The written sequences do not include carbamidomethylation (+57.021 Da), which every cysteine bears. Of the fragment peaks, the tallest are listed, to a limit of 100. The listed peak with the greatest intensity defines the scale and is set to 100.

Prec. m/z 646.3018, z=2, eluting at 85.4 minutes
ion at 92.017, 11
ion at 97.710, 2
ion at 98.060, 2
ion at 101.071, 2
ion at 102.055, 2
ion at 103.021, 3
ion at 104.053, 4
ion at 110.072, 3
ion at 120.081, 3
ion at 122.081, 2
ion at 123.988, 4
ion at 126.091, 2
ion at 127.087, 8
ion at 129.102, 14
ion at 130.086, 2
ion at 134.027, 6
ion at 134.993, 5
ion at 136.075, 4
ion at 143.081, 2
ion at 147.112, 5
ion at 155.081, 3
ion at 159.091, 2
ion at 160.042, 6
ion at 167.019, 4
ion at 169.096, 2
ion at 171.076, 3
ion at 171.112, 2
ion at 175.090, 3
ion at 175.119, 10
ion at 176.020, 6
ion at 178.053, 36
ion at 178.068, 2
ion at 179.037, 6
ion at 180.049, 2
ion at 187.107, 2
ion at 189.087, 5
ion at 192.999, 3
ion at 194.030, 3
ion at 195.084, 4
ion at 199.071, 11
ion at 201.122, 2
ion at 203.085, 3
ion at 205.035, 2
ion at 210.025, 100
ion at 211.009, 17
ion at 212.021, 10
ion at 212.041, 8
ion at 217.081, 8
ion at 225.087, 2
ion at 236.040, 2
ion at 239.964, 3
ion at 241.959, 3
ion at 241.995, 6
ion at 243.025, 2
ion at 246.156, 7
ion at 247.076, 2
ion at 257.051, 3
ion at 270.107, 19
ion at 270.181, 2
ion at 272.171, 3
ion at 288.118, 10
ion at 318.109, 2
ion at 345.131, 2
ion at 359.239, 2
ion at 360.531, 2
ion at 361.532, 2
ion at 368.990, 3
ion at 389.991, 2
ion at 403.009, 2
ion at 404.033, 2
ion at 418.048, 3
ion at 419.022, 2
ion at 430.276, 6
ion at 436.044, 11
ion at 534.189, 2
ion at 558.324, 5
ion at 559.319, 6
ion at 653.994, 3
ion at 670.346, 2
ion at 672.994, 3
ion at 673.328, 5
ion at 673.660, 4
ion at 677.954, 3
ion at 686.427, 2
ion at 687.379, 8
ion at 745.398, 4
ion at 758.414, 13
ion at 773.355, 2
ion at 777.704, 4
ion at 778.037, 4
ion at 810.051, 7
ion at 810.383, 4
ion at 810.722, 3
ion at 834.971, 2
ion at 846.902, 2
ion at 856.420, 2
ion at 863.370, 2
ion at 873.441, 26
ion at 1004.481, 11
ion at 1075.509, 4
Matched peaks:
  175.119 y1 +R
  246.156 y2 +A
  359.239 y3 +L
  430.276 y4 +A
  559.319 y5 +E
  687.379 y6 +Q
  758.414 y7 +A
  873.441 y8 +D
  1004.481 y9 +M
  1075.509 y10 +A
  217.081 b2 +N[+0.9840]T
  288.118 b3 +A
  534.189 b5 +MD
  670.346 y6-NH3
  856.420 y8-NH3
  199.071 b2-H2O
  270.107 b3-H2O
  189.087 a2
  318.109 int. AMD
  101.071 immonium Q
  102.055 immonium E
  104.053 immonium M
Ranking:
#1 N[+0.9840]TAMDAQEALAR, confident
Molecular formula: C51H86N16O21S
Precursor error: +1.3 ppm
Share of listed intensity explained: 27%
Bond coverage: 10 of 11
Neutral mass: 1290.589 Da
Stretches of unproven order: N1-T2

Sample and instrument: Species listed for the study: Homo sapiens and Mus musculus. The protease used was trypsin. Which instrument? Q Exactive.